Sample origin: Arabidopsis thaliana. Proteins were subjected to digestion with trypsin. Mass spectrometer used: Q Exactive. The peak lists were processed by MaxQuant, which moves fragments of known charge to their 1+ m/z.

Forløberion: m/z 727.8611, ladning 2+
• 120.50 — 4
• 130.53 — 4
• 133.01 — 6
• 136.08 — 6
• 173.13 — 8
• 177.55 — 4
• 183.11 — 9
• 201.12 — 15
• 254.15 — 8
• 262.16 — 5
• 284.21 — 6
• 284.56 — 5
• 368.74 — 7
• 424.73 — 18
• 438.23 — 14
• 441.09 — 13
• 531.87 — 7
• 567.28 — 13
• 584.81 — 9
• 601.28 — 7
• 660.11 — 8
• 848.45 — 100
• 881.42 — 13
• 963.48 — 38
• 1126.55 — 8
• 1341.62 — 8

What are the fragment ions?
{"438.23": "y4", "567.28": "y5", "848.45": "y8", "424.73": "y8++", "963.48": "y9", "1126.55": "y10", "1341.62": "y13", "201.12": "b2", "183.11": "b2-H2O", "254.15": "b3-H2O", "173.13": "a2", "136.08": "immonium Y"}

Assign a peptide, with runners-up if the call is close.
LSAGYDPALEFGSK
Match confidence: 0.99

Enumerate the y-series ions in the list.
y4, y5, y8, y9, y10 and y13.